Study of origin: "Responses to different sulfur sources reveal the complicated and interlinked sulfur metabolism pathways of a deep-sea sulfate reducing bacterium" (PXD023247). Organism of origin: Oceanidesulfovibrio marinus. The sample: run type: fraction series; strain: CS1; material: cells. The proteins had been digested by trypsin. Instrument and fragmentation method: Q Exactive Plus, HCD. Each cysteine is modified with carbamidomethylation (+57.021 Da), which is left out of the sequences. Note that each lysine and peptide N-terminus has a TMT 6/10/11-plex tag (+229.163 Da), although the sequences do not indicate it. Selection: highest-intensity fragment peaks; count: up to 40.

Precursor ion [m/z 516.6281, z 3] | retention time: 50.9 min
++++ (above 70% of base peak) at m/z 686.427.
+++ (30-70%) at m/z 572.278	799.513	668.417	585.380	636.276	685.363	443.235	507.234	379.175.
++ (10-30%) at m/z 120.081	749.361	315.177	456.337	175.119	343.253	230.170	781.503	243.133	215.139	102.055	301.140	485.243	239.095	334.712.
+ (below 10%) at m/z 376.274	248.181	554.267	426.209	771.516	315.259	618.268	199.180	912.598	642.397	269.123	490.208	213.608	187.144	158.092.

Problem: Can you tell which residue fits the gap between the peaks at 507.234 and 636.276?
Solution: Observed 129.042, residue mass 129.043, matched to glutamate (E).

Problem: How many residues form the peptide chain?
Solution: 11 residues.

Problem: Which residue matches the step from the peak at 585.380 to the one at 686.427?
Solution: The distance between the peaks is 101.047, which fits the residue mass of threonine (T), 101.048.

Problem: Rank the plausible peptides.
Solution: IIETLLEQGM(ox)R
Probability: 0.99
Not ruled out: none found

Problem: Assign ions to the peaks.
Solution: 175.12 -> y1, 379.18 -> y3, 507.23 -> y4, 636.28 -> y5, 749.36 -> y6, 343.25 -> b1, 456.34 -> b2, 585.38 -> b3, 686.43 -> b4, 799.51 -> b5, 912.60 -> b6, 158.09 -> y1-17, 315.18 -> y3-64, 443.24 -> y4-64, 490.21 -> y4-17, 572.28 -> y5-64, 618.27 -> y5-18, 685.36 -> y6-64, 668.42 -> b4-18, 781.50 -> b5-18, 315.26 -> a1, 771.52 -> a5, 187.14 -> internal TL-28, 215.14 -> internal TL, 243.13 -> internal IE, 102.06 -> immonium E, 230.17 -> intact tag

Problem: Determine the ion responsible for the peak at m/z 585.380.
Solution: m/z 585.380 is assigned as b3, that is, the first 3 residues (IIE), charge 1+.

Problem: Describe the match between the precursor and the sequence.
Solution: The expected m/z is 516.6270, making the error +2.1 ppm.

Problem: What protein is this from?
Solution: UDP-glucose 6-dehydrogenase (DQK91_06730, A0A6P1ZMD2), residues 343 to 353.